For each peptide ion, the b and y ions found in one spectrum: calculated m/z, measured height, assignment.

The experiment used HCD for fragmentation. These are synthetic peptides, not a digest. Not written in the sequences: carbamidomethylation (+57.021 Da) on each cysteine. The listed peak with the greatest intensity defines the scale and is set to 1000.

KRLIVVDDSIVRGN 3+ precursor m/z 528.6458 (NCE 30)
133.061, 340 [y1]; 279.672, 90 [y5^2+]; 305.724, 210 [b5^2+]; 346.183, 140 [y3]; 355.258, 80 [b6^2+]; 412.771, 260 [b7^2+]
445.252, 1000 [y4]; 470.285, 210 [b8^2+]; 511.371, 160 [b4]; 513.801, 120 [b9^2+]; 558.336, 430 [y5]; 610.440, 540 [b5]
645.368, 460 [y6]; 709.508, 190 [b6]; 760.395, 460 [y7]; 824.535, 130 [b7]; 875.422, 530 [y8]; 974.490, 110 [y9]
1026.594, 100 [b9]

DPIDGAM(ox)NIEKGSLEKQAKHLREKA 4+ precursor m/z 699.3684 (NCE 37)
213.087, 1000 [b2]; 218.150, 160 [y2]; 326.171, 293 [b3]; 441.198, 200 [b4]; 441.269, 107 [y7^2+]; 503.294, 160 [y4]
532.306, 200 [y14^3+]; 604.865, 173 [y10^2+]; 616.378, 293 [y5]; 669.386, 53 [y11^2+]; 681.346, 67 [b19^3+]; 725.928, 67 [y12^2+]
742.739, 147 [y19^3+]; 753.437, 827 [y6]; 769.444, 107 [y13^2+]; 785.425, 280 [y21^3+]; 797.955, 600 [y14^2+]; 823.767, 253 [y22^3+]
861.462, 160 [y23^3+]; 862.002, 373 [y15^2+]; 881.532, 253 [y7]; 926.524, 573 [y16^2+]; 952.569, 427 [y8]; 983.066, 133 [y17^2+]
1040.087, 227 [y18^2+]; 1080.627, 293 [y9]; 1208.722, 93 [y10]

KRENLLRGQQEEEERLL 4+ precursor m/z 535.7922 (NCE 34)
132.102, 210 [y1]; 207.627, 20 [b3^2+]; 245.186, 60 [y2]; 264.648, 30 [b4^2+]; 285.203, 20 [b2]; 321.190, 80 [b5^2+]
365.884, 210 [b9^3+]; 377.732, 20 [b6^2+]; 401.287, 270 [y3]; 408.570, 250 [b10^3+]; 414.246, 30 [b3]; 451.585, 170 [b11^3+]
455.783, 80 [b7^2+]; 462.904, 10 [y11^3+]; 484.293, 110 [b8^2+]; 494.599, 30 [b12^3+]; 528.289, 70 [b4]; 530.330, 630 [y4]
548.323, 1000 [b9^2+]; 612.352, 830 [b10^2+]; 632.661, 120 [b15^3+]; 641.373, 170 [b5]; 659.372, 740 [y5]; 670.356, 10 [b16^3+]
671.355, 30 [y16^3+]; 676.873, 460 [b11^2+]; 693.852, 50 [y11^2+]; 741.395, 150 [b12^2+]; 750.394, 60 [y12^2+]; 788.415, 430 [y6]
805.916, 20 [b13^2+]; 806.936, 20 [y13^2+]; 917.457, 100 [y7]

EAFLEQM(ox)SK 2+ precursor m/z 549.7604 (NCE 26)
147.113, 30 [y1]; 201.087, 210 [b2]; 234.145, 60 [y2]; 348.155, 160 [b3]; 376.186, 130 [y6^2+]; 381.180, 110 [y3]
449.721, 290 [y7^2+]; 461.239, 20 [b4]; 485.239, 20 [y8^2+]; 509.239, 340 [y4]; 638.281, 1000 [y5]; 751.365, 540 [y6]
898.434, 290 [y7]; 969.471, 20 [y8]

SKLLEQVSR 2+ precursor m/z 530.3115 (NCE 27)
175.119, 30 [y1]; 216.134, 430 [b2]; 262.151, 50 [y2]; 329.218, 210 [b3]; 361.219, 40 [y3]; 442.302, 110 [b4]
486.795, 110 [y8^2+]; 489.278, 160 [y4]; 571.345, 50 [b5]; 618.321, 390 [y5]; 699.404, 10 [b6]; 731.405, 680 [y6]
798.472, 20 [b7]; 844.489, 1000 [y7]

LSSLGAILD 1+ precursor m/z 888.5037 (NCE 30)
201.123, 150 [b2]; 247.129, 220 [y2]; 288.155, 120 [b3]; 360.213, 50 [y3]; 458.261, 110 [b5]; 529.298, 1000 [b6]
601.356, 70 [y6]; 642.382, 370 [b7]; 755.466, 90 [b8]

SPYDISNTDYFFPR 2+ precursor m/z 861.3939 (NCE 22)
175.119, 10 [y1]; 185.092, 110 [b2]; 272.172, 620 [y2]; 348.155, 140 [b3]; 419.240, 430 [y3]; 463.182, 420 [b4]
566.309, 150 [y4]; 576.266, 640 [b5]; 663.298, 180 [b6]; 729.372, 220 [y5]; 769.352, 220 [y12^2+]; 777.341, 60 [b7]
817.878, 190 [y13^2+]; 844.399, 240 [y6]; 878.389, 80 [b8]; 945.446, 190 [y7]; 993.416, 150 [b9]; 1059.489, 280 [y8]
1146.521, 1000 [y9]; 1156.479, 70 [b10]; 1259.605, 230 [y10]; 1303.548, 140 [b11]; 1374.632, 200 [y11]; 1450.616, 130 [b12]
1537.696, 70 [y12]

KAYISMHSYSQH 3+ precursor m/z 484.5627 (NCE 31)
156.077, 1000 [y1]; 200.139, 40 [b2]; 284.135, 30 [y2]; 363.203, 10 [b3]; 371.167, 80 [y3]; 379.664, 120 [y6^2+]
416.213, 40 [b7^2+]; 445.185, 20 [y7^2+]; 459.729, 40 [b8^2+]; 488.701, 130 [y8^2+]; 534.231, 70 [y4]; 545.243, 110 [y9^2+]
563.319, 20 [b5]; 584.776, 40 [b10^2+]; 621.263, 230 [y5]; 626.774, 140 [y10^2+]; 662.293, 160 [y11^2+]; 694.359, 70 [b6]
758.322, 100 [y6]; 889.362, 20 [y7]; 918.450, 10 [b8]; 976.394, 90 [y8]; 1089.478, 20 [y9]; 1168.546, 20 [b10]

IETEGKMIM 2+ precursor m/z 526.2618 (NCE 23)
150.058, 290 [y1]; 243.134, 600 [b2]; 263.142, 70 [y2]; 344.182, 60 [b3]; 395.194, 30 [b7^2+]; 405.198, 80 [y7^2+]
451.736, 60 [b8^2+]; 469.720, 50 [y8^2+]; 473.224, 30 [b4]; 579.299, 120 [y5]; 658.341, 30 [b6]; 789.381, 160 [b7]
809.390, 1000 [y7]; 902.465, 270 [b8]; 938.432, 180 [y8]

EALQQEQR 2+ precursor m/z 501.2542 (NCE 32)
175.119, 540 [y1]; 201.087, 340 [b2]; 303.178, 520 [y2]; 344.672, 60 [y5^2+]; 401.214, 190 [y6^2+]; 432.220, 350 [y3]
560.279, 1000 [y4]; 688.337, 850 [y5]; 801.421, 470 [y6]